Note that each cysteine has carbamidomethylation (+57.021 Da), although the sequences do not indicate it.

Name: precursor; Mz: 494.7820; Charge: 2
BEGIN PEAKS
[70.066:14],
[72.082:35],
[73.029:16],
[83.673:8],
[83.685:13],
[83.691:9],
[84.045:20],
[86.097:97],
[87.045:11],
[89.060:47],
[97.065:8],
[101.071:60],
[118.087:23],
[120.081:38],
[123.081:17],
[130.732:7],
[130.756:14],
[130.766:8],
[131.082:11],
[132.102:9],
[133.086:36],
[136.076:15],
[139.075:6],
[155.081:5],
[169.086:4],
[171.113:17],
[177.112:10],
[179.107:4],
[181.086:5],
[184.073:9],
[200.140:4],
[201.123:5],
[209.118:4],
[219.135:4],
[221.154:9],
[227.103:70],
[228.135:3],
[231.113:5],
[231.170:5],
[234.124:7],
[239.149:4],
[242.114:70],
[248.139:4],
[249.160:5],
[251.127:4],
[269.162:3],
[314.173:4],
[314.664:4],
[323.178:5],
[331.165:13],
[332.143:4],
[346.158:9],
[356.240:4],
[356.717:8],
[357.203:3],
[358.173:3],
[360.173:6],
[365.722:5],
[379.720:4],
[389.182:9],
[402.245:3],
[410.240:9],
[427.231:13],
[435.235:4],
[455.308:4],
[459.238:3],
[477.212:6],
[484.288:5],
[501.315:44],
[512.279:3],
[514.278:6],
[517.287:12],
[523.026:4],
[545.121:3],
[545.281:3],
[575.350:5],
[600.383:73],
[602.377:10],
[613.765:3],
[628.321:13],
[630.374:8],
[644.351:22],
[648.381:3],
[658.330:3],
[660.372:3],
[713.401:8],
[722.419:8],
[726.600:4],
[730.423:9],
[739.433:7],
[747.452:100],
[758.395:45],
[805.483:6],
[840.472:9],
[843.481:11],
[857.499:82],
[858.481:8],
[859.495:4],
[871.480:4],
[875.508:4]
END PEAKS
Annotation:
y1: 118.087
y2: 231.170
y4: 501.315
y5: 600.383
y6: 747.452
y7: 875.508
b2: 242.114
b3: 389.182
b5: 644.351
b6: 758.395
b7: 871.480
y4-NH3: 484.288
y6-NH3: 730.423
y7-NH3: 858.481
a7: 843.481
internal NL-CO: 200.140
internal NL: 228.135
internal FVRN: 517.287
immonium V: 72.082
immonium Q-NH3: 84.045
immonium L/I: 86.097
immonium Q: 101.071
immonium F: 120.081
Putative peptide: [Acetyl]-AQFVRNLV (high)
Molecular formula: C45H73N13O12 | Calculated mass: 987.5502 Da | Error: -0.7 ppm | Matched intensity: 49% | Bonds covered: 7 of 7 | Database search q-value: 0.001 | Source protein: ATP synthase F(0) complex subunit g, mitochondrial (ATP5MG, O75964) | Protein positions: 2-9 | Species: Homo sapiens | Precursor neutral mass: 987.549 Da | Order not fixed by the main ion series: none

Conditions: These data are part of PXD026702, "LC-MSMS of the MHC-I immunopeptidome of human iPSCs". Material from Homo sapiens was analysed. The study profiles MHC class I-presented peptides of human induced pluripotent stem cells to find pluripotency-associated peptides that could serve as shared tumor-specific antigens. Three iPSC lines were analysed either untreated or after interferon gamma treatment to raise MHC-I levels, each in two technical injections. Experimental condition: strain: Fibro-iPSC; material: cells; treatment: untreated; extract: MHC class I immunoprecipitation (W6/32). There was no protease digestion in this experiment. Recorded on Q Exactive HF.